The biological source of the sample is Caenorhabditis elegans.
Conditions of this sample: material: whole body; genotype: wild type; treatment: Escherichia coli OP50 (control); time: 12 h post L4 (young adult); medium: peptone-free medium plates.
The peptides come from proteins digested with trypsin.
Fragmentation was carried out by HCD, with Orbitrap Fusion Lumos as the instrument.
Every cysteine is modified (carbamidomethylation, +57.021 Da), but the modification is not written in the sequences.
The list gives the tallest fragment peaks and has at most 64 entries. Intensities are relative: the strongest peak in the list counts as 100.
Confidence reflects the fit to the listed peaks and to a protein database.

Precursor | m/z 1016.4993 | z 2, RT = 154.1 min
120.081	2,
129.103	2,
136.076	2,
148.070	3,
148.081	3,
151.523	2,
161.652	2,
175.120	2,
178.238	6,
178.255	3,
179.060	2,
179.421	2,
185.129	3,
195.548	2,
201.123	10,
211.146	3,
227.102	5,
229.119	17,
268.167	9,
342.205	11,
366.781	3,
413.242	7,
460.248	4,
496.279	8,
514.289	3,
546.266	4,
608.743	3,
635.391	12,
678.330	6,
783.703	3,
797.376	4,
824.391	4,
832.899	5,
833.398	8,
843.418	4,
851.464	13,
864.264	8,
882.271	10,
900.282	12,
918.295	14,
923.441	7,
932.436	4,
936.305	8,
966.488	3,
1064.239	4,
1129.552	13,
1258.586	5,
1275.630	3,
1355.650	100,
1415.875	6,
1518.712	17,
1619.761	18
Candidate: DILATYPEYDTDFSLLR (prob. 99%)
Formula: C93H138N20O31
Monoisotopic mass: 2030.9837 Da
Cleavages seen: 11 of 16
Taxon: Caenorhabditis elegans
Order not fixed by the main ion series: D1-I2, T11-D12, F13-L16
Assignments: {"175.120": "y1", "635.391": "y5", "851.464": "y7", "966.488": "y8", "1129.552": "y9", "1258.586": "y10", "1355.650": "y11", "678.330": "y11 2+", "1518.712": "y12", "1619.761": "y13", "229.119": "b2", "342.205": "b3", "413.242": "b4", "514.289": "b5", "496.279": "b5-H2O", "201.123": "a2", "185.129": "internal-LA", "227.102": "internal-PE", "120.081": "imm(F)", "136.076": "imm(Y)"}